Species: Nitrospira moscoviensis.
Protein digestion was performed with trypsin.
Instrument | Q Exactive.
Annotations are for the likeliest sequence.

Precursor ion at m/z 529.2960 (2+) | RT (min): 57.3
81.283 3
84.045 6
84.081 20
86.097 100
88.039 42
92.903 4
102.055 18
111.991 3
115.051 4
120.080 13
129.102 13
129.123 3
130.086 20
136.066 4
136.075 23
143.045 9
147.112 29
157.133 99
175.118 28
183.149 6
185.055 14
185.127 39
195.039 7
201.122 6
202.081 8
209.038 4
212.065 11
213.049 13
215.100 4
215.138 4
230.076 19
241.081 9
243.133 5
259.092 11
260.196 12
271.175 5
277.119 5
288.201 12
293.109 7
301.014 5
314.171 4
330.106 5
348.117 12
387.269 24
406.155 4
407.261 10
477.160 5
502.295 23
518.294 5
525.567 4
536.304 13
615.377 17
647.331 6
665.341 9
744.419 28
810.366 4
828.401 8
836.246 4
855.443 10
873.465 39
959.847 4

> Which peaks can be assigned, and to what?
84.045 [immonium E-H2O], 86.097 [immonium L/I], 88.039 [immonium D], 102.055 [immonium E], 157.133 [a2], 175.118 [y1], 185.127 [b2], 215.100 [int DV], 215.138 [int LE-CO], 241.081 [int EE-H2O], 243.133 [int LE], 259.092 [int EE], 271.175 [y2-NH3], 288.201 [y2], 314.171 [b3], 387.269 [y3], 502.295 [y4], 615.377 [y5], 744.419 [y6], 855.443 [y7-H2O], 873.465 [y7]

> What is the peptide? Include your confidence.
ALEEIDVLR - 99%

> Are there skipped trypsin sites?
No site was missed.

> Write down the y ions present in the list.
y1, y2, y3, y4, y5, y6 and y7.